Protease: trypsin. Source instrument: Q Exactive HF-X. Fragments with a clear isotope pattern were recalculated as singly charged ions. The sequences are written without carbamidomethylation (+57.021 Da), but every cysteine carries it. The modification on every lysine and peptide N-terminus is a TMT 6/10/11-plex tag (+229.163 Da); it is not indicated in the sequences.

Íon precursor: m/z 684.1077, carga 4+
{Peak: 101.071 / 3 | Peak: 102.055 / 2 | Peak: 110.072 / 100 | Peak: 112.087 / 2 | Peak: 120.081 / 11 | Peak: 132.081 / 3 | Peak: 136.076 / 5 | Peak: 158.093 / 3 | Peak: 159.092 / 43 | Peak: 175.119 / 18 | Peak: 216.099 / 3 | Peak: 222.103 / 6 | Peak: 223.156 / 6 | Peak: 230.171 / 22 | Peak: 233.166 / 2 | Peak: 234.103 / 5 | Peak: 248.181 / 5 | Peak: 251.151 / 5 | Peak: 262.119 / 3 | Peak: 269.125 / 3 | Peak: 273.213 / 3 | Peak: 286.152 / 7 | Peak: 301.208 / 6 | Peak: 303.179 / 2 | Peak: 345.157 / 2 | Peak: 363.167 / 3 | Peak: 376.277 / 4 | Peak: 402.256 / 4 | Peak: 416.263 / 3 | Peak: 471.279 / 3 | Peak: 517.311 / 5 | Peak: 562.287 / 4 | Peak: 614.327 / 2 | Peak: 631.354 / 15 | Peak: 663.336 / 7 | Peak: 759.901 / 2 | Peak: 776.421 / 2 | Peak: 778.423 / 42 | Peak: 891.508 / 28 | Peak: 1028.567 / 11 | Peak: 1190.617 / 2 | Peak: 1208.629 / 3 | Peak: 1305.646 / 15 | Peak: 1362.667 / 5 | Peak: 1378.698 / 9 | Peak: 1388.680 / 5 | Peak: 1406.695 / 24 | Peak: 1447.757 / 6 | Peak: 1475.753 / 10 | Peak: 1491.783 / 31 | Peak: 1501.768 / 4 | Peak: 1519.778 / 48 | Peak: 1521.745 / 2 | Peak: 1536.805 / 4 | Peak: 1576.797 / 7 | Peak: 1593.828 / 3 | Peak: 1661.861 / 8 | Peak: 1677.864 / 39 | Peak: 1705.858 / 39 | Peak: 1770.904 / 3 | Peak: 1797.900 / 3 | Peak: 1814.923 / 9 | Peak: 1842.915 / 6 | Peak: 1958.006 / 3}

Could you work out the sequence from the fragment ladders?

The neutral mass of the precursor (m/z 684.1077, 4+) is 2732.402 Da.

y-ion series, C-terminus onward, starting at 19.018 (water plus a proton):
y1 175.119: +156.101 = R
y2 303.179: +128.060 = Q
y3 416.263: +113.084 = L/I
y4 517.311: +101.048 = T
y5 631.354: +114.043 = N
y6 778.423: +147.069 = F
y7 891.508: +113.085 = L/I
y8 1028.567: +137.059 = H
y? 1958.006: +929.439 = a gap that this step does not resolve
Remaining mass between the last y ion and MH+: 775.40 = a gap that this step does not resolve

b series, read from the N-terminus, beginning at a proton (1.007):
b1 301.208: +300.201 = A with the terminal +229.16
b2 402.256: +101.048 = T
b3 562.287: +160.031 = C(+57.02)
b4 663.336: +101.049 = T
b5 776.421: +113.085 = L/I
b? 1190.617: +414.196 = a gap that this step does not resolve
b? 1305.646: +115.029 = D
b? 1406.695: +101.049 = T
b? 1519.778: +113.083 = L/I
b? 1705.858: +186.080 = W
b? 1842.915: +137.057 = H

What the steps support is ATCTL[gap 414.196]DTLWHLFNTLQR; they leave the rest open. L stands for leucine or isoleucine, which have the same mass.

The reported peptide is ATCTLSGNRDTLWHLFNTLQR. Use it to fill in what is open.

SGNR accounts for the 414.196 gap (calc. 414.198).
Whole peptide: calculated 2732.402 Da, measured 2732.402.

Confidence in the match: 99%
Marked peaks:
101.07: imm(Q)
110.07: imm(H)
112.09: imm(R-NH3)
120.08: imm(F)
158.09: y1-NH3
159.09: imm(W)
175.12: y1
216.10: NT internal
223.16: HL-CO internal
230.17: tag ion
251.15: HL internal
262.12: FN internal
273.21: a1
286.15: y2-NH3
301.21: b1
303.18: y2
345.16: FNT-H2O internal
363.17: FNT internal
402.26: b2
416.26: y3
517.31: y4
562.29: b3
614.33: y5-NH3
631.35: y5
663.34: b4
776.42: b5
778.42: y6
891.51: y7
1028.57: y8
1190.62: b9
1305.65: b10
1378.70: a11
1388.68: b11-H2O
1406.70: b11
1491.78: a12
1501.77: b12-H2O
1519.78: b12
1677.86: a13
1705.86: b13
1814.92: a14
1842.92: b14
1958.01: y16